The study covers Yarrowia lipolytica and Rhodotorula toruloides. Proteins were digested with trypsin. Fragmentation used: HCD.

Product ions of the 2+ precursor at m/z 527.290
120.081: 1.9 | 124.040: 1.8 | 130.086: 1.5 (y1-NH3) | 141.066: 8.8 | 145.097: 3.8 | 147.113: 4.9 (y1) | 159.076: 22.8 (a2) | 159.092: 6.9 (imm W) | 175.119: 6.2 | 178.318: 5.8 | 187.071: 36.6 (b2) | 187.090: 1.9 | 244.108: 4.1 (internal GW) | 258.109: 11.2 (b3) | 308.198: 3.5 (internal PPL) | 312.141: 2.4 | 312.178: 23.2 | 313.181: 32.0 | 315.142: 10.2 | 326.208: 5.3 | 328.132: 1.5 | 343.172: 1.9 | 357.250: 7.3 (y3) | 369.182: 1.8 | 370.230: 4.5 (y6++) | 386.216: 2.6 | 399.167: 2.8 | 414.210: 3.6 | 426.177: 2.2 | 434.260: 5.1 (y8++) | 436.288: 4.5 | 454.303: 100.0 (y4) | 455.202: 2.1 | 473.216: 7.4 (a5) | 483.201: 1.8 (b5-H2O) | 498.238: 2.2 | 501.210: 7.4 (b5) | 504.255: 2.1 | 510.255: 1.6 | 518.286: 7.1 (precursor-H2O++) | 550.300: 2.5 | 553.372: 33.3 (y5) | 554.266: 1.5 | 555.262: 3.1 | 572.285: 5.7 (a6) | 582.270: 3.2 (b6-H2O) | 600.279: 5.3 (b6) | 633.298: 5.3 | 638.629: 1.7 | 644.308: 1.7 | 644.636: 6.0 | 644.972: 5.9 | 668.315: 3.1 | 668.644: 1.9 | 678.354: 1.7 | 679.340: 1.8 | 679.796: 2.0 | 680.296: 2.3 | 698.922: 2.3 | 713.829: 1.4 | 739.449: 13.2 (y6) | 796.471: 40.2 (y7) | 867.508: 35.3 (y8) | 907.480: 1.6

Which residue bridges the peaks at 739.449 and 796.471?
Observed difference: 57.022. Matching residue: glycine (G). Residue mass: 57.021.

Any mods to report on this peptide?
Negative.

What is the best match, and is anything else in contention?
GEAGWVPPLK [high]

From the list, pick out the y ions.
y1, y3, y4, y5, y6, y7 and y8.